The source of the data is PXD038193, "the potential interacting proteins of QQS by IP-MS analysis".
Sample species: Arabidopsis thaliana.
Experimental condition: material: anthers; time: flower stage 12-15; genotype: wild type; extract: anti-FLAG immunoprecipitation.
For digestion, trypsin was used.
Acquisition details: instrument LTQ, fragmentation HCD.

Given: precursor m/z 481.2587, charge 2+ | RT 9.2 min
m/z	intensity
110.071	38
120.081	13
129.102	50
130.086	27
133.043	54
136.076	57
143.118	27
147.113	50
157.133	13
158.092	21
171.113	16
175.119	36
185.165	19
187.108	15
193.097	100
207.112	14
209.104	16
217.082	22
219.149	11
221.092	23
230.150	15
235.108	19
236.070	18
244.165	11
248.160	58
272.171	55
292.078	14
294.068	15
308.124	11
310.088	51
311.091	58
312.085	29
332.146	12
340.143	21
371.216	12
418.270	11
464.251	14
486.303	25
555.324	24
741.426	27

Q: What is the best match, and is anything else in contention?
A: GYSVHATVK, probability 0.95

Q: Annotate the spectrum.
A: {"110.071": "Imm-H", "129.102": "y1-H2O", "130.086": "y1-NH3", "136.076": "Imm-Y", "147.113": "y1", "193.097": "a2", "221.092": "b2", "308.124": "b3", "371.216": "y7^2", "418.270": "y4", "555.324": "y5", "741.426": "y7"}

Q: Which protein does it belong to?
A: NAD-dependent epimerase/dehydratase domain-containing protein (At5g58490, A0A178UP34), residues 30 to 38 (not unique: other genes encoding it, 1).